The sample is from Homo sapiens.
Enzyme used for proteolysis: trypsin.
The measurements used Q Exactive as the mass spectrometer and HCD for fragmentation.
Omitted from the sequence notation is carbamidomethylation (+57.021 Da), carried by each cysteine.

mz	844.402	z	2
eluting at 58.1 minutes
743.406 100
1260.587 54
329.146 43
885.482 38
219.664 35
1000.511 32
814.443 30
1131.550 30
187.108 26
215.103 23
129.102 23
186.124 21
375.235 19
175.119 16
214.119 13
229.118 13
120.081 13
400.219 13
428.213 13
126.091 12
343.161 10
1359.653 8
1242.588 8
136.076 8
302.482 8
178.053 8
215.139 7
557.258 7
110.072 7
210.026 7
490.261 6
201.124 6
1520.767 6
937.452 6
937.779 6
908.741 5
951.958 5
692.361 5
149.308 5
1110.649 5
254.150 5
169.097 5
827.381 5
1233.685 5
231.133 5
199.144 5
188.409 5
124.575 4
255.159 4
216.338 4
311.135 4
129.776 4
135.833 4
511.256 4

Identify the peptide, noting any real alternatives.
DVNVEMDAAPGVDLSR [high]

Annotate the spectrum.
y_1+ at 175.119, y_3+ at 375.235, y_4+ at 490.261, y_7+ at 743.406, y_8+ at 814.443, y_9+ at 885.482, y_10+ at 1000.511, y_11+ at 1131.550, y_12+ at 1260.587, y_13+ at 1359.653, b_2+ at 215.103, b_3+ at 329.146, b_4+ at 428.213, b_5+ at 557.258, y_12-H2O+ at 1242.588, b_3-H2O+ at 311.135, a_2+ at 187.108, a_4+ at 400.219, int. AP at 169.097, int. VN-CO at 186.124, int. LS at 201.124, int. VN at 214.119, int. VE at 229.118, int. PGV at 254.150, int. NVE at 343.161

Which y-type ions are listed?
y1, y3, y4, y7, y8, y9, y10, y11, y12 and y13.